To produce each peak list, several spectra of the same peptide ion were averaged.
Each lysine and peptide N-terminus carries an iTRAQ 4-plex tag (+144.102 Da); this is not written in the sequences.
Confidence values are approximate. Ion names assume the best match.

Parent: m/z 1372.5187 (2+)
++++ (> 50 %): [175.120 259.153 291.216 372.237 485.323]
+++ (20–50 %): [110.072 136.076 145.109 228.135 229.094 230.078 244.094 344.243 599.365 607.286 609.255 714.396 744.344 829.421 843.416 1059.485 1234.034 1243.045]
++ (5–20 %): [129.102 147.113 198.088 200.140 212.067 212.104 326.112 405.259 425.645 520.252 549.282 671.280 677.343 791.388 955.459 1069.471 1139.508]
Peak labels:
- y1 +R, 175.120
- y5, 671.280
- b1 +N, 259.153
- b2 +I, 372.237
- b3 +L, 485.323
- b4 +N, 599.365
- b5 +D, 714.396
- b6 +D, 829.421
- y4-CH4SO, 520.252
- y5-CH4SO, 607.286
- y6-CH4SO, 744.344
- y7-CH4SO, 843.416
- y9-CH4SO, 1059.485
- b8-H3PO4, 955.459
- a2, 344.243
- int(LN-CO), 200.140
- int(LN), 228.135
- int(ND), 230.078
- imm. H, 110.072
- intact tag, 145.109
Putative peptide: NILNDDGS(ph)S(ph)DGNDTDVHSM(ox)FDR
Confidence: 30%
Runners-up: NILNDDGSS(ph)DGNDT(ph)DVHSM(ox)FDR 20%; NILNDDGS(ph)SDGNDT(ph)DVHSM(ox)FDR 15%; NILNDDGSSDGNDT(ph)DVHS(ph)M(ox)FDR 10%

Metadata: The sample was prepared from Plasmodium falciparum. Fragmentation = HCD.